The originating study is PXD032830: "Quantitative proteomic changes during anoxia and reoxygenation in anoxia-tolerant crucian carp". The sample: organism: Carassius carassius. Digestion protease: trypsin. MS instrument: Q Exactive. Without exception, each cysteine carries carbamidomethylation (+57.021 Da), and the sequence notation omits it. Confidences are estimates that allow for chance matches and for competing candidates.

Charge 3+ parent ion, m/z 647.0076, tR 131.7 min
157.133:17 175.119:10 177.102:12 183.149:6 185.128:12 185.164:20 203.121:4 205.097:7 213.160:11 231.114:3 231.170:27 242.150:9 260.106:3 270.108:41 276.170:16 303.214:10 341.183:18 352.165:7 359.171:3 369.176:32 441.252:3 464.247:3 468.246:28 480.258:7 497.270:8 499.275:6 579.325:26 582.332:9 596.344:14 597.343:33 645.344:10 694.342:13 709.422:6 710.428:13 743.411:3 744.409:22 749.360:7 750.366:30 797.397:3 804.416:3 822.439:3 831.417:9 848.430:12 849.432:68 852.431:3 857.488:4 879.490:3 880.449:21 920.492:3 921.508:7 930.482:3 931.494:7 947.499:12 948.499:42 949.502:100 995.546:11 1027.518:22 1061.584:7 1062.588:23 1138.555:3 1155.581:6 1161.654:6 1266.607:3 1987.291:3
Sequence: ALLQMVQQFSVDFEKR
Certainty: 99%
Molecular formula: C87H139N23O25S; Theoretical neutral mass: 1938.0033 Da; Share of listed intensity explained: 14%; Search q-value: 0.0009
Peak labels:
175.119	y1
303.214	y2
579.325	y4
880.449	y7
1027.518	y8
1155.581	y9
185.128	b2
1138.555	y9-NH3
1266.607	y10-NH3
157.133	a2